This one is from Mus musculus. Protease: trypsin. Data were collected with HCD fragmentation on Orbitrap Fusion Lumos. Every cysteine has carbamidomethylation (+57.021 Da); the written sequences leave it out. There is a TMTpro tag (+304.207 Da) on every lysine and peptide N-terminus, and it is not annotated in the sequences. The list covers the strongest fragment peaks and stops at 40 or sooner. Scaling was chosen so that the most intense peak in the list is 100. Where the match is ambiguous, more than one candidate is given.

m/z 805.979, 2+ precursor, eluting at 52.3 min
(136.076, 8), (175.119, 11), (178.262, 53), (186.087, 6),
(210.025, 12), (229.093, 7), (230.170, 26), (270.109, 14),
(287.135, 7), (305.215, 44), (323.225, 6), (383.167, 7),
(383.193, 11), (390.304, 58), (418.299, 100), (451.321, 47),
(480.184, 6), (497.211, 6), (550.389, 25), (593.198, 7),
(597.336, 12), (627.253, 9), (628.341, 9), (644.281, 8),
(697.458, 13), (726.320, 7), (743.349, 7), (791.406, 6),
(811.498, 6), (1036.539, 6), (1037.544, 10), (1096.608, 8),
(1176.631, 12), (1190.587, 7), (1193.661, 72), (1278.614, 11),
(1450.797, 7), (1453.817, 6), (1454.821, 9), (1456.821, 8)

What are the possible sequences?
IPGNNNFVK (confident, 99%)

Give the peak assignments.
y1 +K (451.321); y2 +V (550.389); y3 +F (697.458); y4 +N (811.498); y7 +GNN (1096.608); y8 +P (1193.661); y8 2+ (597.336); b1 +I (418.299); y8-NH3 (1176.631); a1 (390.304); internal NN (229.093); internal PGNN (383.167); internal PGNNN (497.211); internal PGNNNF (644.281); cleaved tag (305.215)

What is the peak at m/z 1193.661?
Assignment for m/z 1193.661: y8, i.e. the last 8 residues (PGNNNFVK), charge 1+.